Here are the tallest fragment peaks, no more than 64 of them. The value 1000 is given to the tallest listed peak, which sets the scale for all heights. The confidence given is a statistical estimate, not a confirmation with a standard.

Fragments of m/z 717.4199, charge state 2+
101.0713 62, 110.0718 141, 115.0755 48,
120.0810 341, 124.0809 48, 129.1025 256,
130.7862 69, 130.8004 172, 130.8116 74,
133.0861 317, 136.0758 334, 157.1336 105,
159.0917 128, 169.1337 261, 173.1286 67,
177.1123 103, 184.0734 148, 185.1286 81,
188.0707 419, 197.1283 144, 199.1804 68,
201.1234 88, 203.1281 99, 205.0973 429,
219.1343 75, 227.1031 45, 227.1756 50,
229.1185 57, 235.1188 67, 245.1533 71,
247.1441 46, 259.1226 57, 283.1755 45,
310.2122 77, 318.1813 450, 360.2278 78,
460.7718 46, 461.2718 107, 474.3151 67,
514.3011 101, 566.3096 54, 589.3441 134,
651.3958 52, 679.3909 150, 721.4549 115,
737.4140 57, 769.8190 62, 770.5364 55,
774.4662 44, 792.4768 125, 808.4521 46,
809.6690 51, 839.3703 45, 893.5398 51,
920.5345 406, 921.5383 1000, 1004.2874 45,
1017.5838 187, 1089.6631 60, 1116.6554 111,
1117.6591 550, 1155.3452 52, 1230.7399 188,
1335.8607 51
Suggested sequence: ALFPHLLQPVLW
Posterior probability: 0.99
Runners-up: none in contention
Molecular formula: C73H108N16O14
Monoisotopic mass: 1432.8231 Da
Share of listed intensity explained: 35%
Bonds covered: 8 of 11
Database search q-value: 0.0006
Source protein: Exportin-2 (CSE1L, P55060)
Position in protein: 684-695
Protein's organism: Homo sapiens
Order not fixed by the main ion series: A1-L2, F3-H5
Peak labels: [(205.0973, "y1"), (318.1813, "y2"), (514.3011, "y4"), (185.1286, "b2"), (566.3096, "b5"), (679.3909, "b6"), (792.4768, "b7"), (920.5345, "b8"), (460.7718, "b8²⁺"), (1017.5838, "b9"), (1116.6554, "b10"), (774.4662, "b7-H2O"), (157.1336, "a2"), (651.3958, "a6"), (310.2122, "PVL internal"), (589.3441, "PHLLQ internal"), (101.0713, "Q immonium"), (110.0718, "H immonium"), (120.0810, "F immonium"), (159.0917, "W immonium")]

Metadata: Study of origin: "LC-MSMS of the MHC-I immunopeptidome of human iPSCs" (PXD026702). Material from Homo sapiens was analysed. Recorded for this sample: strain: Fibro-iPSC; material: cells; treatment: interferon gamma; dose: 40 ng/mL; time: 72 hours; extract: MHC class I immunoprecipitation (W6/32). Keep in mind that nobody digested this sample with a protease before measuring it. MS instrument: Q Exactive HF.